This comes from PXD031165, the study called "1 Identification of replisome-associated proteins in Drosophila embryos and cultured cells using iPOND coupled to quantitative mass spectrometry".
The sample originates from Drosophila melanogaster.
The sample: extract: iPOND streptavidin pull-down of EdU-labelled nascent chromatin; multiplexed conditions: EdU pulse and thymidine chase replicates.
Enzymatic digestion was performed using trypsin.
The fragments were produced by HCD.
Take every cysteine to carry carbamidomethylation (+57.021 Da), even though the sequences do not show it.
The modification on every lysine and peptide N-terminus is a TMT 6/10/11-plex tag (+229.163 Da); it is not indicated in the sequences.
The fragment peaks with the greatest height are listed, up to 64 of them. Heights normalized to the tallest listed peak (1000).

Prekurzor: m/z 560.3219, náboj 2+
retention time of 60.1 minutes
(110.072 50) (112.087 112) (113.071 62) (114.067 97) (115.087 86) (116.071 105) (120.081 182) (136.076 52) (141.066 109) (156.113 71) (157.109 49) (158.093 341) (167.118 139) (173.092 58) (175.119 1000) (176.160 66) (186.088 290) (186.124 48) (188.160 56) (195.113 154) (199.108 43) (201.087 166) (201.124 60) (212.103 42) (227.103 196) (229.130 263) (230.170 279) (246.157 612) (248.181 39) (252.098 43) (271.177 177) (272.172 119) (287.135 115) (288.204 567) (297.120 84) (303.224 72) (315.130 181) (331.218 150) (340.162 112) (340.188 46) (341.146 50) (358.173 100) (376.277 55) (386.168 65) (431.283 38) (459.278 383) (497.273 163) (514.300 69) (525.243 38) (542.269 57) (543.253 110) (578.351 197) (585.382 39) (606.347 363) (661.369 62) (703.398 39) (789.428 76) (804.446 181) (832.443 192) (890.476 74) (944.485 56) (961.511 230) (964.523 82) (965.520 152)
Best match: TQFPEIR
Estimated probability: 0.99
Other contenders: none
Mods: only the fixed ones
Monoisotopic mass: 1118.6287 Da
Neutral mass: 1118.629 Da
Annotation:
y1: 175.119
y2: 288.204
b2: 459.278
b3: 606.347
y1-NH3: 158.093
whole tag: 230.170
a3: 578.351
int(PE): 227.103
b5: 832.443
imm(F): 120.081
a5: 804.446
y2-NH3: 271.177
y4-NH3: 497.273
b1: 331.218
imm(R-NH3): 112.087
y6: 789.428
a1: 303.224
y4: 514.300
y5: 661.369
y1-H2O: 157.109
int(PEI): 340.188
int(PE-CO): 199.108
b4: 703.398
a2: 431.283